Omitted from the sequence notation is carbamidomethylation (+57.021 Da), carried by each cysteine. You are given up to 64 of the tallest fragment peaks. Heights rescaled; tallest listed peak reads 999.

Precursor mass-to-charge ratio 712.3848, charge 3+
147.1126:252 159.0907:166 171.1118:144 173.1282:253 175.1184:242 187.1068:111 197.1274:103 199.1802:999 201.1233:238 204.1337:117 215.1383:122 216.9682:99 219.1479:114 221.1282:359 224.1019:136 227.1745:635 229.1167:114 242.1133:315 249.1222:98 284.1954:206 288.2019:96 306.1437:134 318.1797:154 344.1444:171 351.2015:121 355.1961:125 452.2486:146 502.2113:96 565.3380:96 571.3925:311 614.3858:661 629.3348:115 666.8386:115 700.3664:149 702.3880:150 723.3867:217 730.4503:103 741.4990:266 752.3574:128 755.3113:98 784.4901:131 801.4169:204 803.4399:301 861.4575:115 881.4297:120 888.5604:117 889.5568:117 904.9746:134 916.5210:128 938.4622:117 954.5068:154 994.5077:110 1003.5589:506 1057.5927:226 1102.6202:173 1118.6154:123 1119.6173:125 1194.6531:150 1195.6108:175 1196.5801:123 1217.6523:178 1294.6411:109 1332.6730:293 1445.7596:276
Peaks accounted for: y1 +K (147.1126), y2 +G (204.1337), y3 +F (351.2015), y4 +T (452.2486), y5 +L (565.3380), y6 +H (702.3880), y7 +T (803.4399), y8 +L (916.5210), y9 +S (1003.5589), y10 +V (1102.6202), y11 +D (1217.6523), y12 +D (1332.6730), y12++ (666.8386), y13 +L (1445.7596), y13++ (723.3867), y2-NH3 (187.1068), b3-H2O (242.1133), GLI internal (284.1954), TFG internal (306.1437), FGL internal (318.1797), LDD internal (344.1444)
Match: ASTFGLILDDVSLTHLTFGK
Reliability: 0.99
Could also be: -
Modified residues: none
Precursor mass error: +0.7 ppm
Cleavages seen: 13 of 19
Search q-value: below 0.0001
Source protein: Prohibitin 1 isoform X1 (phb, A0AC58IDC6)
Protein positions: 157-176
Species: Danio rerio
Neutral mass: 2134.133 Da
Residues whose order the peaks leave open: A1-I7

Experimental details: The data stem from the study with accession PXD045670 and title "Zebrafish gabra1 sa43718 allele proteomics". The biological material was derived from Danio rerio. Experimental condition: material: whole brain homogenate. Digested with trypsin. Tandem mass spectra were obtained on Q Exactive.